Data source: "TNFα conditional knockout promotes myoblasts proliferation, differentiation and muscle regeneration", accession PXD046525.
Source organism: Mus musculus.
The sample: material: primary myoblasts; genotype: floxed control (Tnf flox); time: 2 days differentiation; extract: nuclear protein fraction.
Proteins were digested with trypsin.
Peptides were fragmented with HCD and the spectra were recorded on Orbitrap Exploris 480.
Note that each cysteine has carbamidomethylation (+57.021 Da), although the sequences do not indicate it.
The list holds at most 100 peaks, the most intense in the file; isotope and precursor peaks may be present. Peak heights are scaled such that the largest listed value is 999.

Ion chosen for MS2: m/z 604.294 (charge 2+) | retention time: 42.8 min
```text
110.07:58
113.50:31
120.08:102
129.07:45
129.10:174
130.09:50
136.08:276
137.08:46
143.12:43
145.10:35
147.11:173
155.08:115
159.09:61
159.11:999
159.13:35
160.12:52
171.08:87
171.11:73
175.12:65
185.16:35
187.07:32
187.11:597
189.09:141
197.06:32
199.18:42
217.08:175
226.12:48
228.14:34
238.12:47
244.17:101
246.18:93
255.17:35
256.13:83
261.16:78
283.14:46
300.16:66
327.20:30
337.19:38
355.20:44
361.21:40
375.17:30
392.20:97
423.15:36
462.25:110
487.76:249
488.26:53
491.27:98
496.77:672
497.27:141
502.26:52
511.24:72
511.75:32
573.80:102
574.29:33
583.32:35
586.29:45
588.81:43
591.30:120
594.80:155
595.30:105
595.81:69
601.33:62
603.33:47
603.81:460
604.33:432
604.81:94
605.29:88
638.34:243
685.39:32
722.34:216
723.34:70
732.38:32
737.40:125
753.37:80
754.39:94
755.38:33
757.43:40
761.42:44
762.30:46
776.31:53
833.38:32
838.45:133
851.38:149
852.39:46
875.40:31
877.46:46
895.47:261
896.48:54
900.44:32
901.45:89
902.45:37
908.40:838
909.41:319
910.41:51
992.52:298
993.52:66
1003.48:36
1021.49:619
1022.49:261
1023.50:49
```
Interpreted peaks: 147.11 (y1); 246.18 (y2); 361.21 (y3); 462.25 (y4); 591.30 (y5); 722.34 (y6); 851.38 (y7); 908.40 (y8); 1021.49 (y9); 511.24 (y9^2+); 187.11 (b2); 129.10 (y1-18); 130.09 (y1-17); 833.38 (y7-18); 1003.48 (y9-18); 159.11 (a2); 143.12 (int LG-28); 171.11 (int LG); 187.07 (int GE); 189.09 (int TD-28); 217.08 (int TD); 300.16 (int LGE); 160.12 (a2 iso1); 723.34 (y6 iso1); 909.41 (y8 iso1); 910.41 (y8 iso2); 1022.49 (y9 iso1); 1023.50 (y9 iso2)
Leading candidate: SVLGEMETDVK [90%]
PTMs: none
Calculated mass: 1206.5802 Da
Bond coverage: 9 of 10
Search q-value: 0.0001
Protein: Cullin-7 (Cul7, Q8VE73)
Position in protein: 103-113
Species: Mus musculus
Observed mass: 1206.573 Da
Order not fixed by the main ion series: S1-V2